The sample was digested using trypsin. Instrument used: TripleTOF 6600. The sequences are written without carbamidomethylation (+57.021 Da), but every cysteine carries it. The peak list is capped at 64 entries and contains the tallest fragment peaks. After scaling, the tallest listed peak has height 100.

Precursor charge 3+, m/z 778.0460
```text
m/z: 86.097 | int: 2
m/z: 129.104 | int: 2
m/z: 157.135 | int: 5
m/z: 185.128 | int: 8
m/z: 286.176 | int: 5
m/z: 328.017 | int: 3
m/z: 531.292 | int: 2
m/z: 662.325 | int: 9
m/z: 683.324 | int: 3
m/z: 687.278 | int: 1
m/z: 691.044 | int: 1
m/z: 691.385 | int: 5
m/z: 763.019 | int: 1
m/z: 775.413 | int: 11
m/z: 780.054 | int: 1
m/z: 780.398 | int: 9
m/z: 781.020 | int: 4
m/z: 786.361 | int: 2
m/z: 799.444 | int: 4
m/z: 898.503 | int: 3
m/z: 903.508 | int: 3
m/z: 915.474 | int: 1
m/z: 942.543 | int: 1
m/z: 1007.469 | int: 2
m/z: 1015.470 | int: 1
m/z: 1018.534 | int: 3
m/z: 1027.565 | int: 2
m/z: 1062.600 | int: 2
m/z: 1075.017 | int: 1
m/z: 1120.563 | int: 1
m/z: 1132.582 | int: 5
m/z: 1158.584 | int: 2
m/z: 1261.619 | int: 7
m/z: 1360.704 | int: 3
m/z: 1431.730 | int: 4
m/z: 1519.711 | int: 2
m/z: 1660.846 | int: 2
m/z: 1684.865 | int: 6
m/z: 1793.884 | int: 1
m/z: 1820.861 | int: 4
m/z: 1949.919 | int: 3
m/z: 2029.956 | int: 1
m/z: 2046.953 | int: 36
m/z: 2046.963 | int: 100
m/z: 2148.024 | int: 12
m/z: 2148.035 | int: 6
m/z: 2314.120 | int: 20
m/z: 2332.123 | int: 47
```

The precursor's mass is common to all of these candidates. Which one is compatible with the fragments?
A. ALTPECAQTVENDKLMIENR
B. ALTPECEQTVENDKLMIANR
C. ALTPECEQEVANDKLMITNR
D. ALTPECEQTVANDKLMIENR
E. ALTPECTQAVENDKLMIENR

Final answer: E, ALTPECTQAVENDKLMIENR.

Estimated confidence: confident
Marked peaks:
y17: 2046.96
parent: 2332.12
y18: 2148.02
y6: 775.41
y5: 662.33
y13 2+: 780.40
b2: 185.13
y10: 1261.62
b3: 286.18
a2: 157.14
y9: 1132.58
y15: 1820.86
y12: 1431.73
y7: 903.51
y11: 1360.70
y16: 1949.92
y8: 1018.53
immonium L/I: 86.10
y14: 1660.85
y4: 531.29
internal-PECTQA: 687.28
y17-NH3: 2029.96
y17-NH3 2+: 1015.47